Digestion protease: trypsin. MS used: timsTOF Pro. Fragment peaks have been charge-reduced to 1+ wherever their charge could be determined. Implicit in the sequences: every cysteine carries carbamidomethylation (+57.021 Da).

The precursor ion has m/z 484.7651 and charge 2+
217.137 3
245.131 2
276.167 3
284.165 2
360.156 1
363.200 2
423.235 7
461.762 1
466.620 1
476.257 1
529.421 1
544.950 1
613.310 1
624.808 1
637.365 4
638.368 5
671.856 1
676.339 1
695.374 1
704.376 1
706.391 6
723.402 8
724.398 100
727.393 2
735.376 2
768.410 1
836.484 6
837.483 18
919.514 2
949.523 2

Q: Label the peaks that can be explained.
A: 276.167: y_2 +TR; 423.235: y_3 +F; 637.365: y_4 +K[+86.0368]; 724.398: y_5 +S; 837.483: y_6 +I; 245.131: b_2 +MI; 706.391: y_5-H2O; 676.339: b_5-NH3; 217.137: a_2

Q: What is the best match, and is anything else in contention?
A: MISK[+86.0368]FTR (0.90)

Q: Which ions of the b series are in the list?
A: b2.

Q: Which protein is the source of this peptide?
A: Coatomer subunit gamma-1 (Copg1, Q9QZE5), residues 214 to 220.

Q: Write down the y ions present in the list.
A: y2, y3, y4, y5 and y6.